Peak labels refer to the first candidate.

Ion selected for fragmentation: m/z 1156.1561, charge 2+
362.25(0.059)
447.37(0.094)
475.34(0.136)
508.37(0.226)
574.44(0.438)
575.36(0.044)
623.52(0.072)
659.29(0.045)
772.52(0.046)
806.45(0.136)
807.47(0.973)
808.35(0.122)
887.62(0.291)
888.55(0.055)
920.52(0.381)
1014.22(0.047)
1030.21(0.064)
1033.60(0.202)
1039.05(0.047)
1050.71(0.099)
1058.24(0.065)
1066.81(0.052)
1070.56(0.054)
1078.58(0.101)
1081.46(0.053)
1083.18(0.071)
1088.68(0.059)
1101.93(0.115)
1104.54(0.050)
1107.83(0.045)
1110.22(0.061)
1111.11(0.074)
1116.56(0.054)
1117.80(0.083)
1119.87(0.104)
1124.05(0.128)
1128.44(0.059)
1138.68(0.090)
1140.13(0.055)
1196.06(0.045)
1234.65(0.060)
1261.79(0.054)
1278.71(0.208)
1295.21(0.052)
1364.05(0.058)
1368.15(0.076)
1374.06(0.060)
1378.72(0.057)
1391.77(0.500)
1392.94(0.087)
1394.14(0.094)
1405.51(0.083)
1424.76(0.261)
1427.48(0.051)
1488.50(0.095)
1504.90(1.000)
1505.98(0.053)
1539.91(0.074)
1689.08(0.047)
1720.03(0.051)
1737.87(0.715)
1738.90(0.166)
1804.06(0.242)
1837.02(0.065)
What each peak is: 508.37 [y2]; 623.52 [y3]; 807.47 [y5]; 920.52 [y6]; 1033.60 [y7]; 1261.79 [y9]; 1424.76 [y10]; 1539.91 [y11]; 1737.87 [y13]; 1837.02 [y14]; 362.25 [b1]; 475.34 [b2]; 574.44 [b3]; 772.52 [b5]; 887.62 [b6]; 1050.71 [b7]; 1278.71 [b9]; 1391.77 [b10]; 1504.90 [b11]; 1689.08 [b13]; 1804.06 [b14]; 1720.03 [y13-H2O]; 447.37 [a2]; 575.36 [b3 13C]; 808.35 [y5 13C]; 888.55 [b6 13C]; 1392.94 [b10 13C]; 1505.98 [b11 13C]; 1738.90 [y13 13C]
ID: [+304.2071]-GLVPTDYVEILPSDGK[+304.2071] (99%)
Modifications: a TMTpro tag on the N-terminus and a TMTpro tag on K16 | Elemental formula: C93[13C]14H173N19[15N]4O32 | Matched intensity: 73% | Bonds covered: 11 of 15 | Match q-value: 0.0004 | Protein's organism: Homo sapiens | Precursor neutral mass: 2310.298 Da

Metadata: Source organism: Homo sapiens. Conditions of this sample: strain: HEK293T; material: cell lysate, soluble fraction after heating; treatment: thermal gradient 42-62 °C (PISA); fraction: 3. Cleavage enzyme: trypsin. Recorded with CID fragmentation (instrument: Orbitrap Eclipse). Low-resolution MS/MS; allow 0.5 m/z on fragment masses.